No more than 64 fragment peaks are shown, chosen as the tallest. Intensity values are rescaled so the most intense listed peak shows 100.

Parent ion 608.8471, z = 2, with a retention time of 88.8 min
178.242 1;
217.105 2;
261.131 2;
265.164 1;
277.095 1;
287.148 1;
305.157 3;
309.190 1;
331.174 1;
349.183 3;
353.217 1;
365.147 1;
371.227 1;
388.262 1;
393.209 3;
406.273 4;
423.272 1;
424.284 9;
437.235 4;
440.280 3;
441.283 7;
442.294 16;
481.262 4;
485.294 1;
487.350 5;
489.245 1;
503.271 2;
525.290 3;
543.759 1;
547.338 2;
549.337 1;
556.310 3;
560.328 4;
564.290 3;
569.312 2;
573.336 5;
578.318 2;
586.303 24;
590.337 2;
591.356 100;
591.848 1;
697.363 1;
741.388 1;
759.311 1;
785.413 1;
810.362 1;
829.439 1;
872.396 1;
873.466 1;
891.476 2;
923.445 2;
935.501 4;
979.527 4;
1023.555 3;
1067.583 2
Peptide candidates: not identified
Neutral mass: 1215.680 Da

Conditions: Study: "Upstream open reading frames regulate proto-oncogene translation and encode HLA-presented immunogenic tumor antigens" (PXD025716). Sample: Homo sapiens. Conditions of this sample: material: CD34-enriched hematopoietic progenitor cells from mobilized blood; clinical group: benign (no hematological malignancy); extract: HLA class I peptides (W6/32 immunoaffinity); method: nano-LC-MS/MS, Orbitrap Fusion Lumos, CID, positive. The workflow contained no protease digestion step. Peptide fragmentation: CID.